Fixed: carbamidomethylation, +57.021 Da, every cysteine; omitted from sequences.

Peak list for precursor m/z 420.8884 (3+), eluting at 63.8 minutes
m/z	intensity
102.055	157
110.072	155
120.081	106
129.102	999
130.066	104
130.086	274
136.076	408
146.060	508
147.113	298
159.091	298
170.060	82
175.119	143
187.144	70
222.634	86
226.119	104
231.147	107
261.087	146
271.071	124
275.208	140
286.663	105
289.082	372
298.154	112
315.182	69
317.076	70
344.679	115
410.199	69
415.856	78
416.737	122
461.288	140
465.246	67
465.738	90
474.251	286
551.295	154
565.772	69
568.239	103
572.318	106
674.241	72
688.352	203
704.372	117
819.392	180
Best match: INTLMHYNVR, 0.90
Modifications: none; Theoretical neutral mass: 1259.6445 Da; Matched intensity: 21%; Cleavages seen: 4 of 9; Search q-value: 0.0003
Fragment matches: 136.076 (immonium Y), 688.352 (y5), 819.392 (y6), 110.072 (immonium H), 551.295 (y4), 175.119 (y1), 344.679 (y5^2), 410.199 (y6^2), 565.772 (y9-NH3^2)

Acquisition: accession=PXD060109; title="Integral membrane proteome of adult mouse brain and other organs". The sample is from Mus musculus. The sample: genotype: wild type; material: heart; extract: integral membrane fraction (carbonate-extracted); time: adult. Enzymatic digestion was performed using trypsin.